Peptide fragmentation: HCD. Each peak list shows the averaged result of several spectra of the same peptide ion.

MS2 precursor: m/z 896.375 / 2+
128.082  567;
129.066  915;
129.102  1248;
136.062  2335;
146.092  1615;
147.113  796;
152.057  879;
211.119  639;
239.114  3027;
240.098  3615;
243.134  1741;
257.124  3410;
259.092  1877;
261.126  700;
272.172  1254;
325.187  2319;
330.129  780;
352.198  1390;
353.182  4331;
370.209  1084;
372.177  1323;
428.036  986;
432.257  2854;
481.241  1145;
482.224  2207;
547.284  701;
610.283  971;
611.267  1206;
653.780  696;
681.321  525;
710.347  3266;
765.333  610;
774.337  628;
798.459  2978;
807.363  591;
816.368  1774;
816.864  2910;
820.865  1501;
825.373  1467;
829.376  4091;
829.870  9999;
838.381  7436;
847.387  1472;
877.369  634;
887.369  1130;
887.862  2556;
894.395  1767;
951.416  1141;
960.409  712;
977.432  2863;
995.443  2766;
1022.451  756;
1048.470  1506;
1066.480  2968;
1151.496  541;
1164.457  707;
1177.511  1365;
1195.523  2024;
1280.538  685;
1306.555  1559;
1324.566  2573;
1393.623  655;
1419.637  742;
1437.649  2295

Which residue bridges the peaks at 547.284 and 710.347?
The spacing of 163.063 matches tyrosine (Y), whose residue mass is 163.063.

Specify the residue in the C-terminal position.
Lysine, symbol K.

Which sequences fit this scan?
- QQIEEATS(+79.97)DYDREK | 0.95

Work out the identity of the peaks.
147.113	y1
432.257	y3
547.284	y4
710.347	y5
825.373	y6
1164.457	y9
257.124	b2
370.209	b3
129.102	y1-18
807.363	y6-18
894.395	y7-98
995.443	y8-98
1066.480	y9-98
1195.523	y10-98
1324.566	y11-98
1437.649	y12-98
239.114	b2-18
240.098	b2-17
352.198	b3-18
353.182	b3-17
481.241	b4-18
482.224	b4-17
610.283	b5-18
611.267	b5-17
681.321	b6-18
774.337	b13-98(2+)
847.387	p-98(2+)
887.369	p-18(2+)
887.862	p-17(2+)
243.134	int IE
259.092	int EE
330.129	int EEA
372.177	int IEE

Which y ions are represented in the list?
y1, y3, y4, y5, y6 and y9.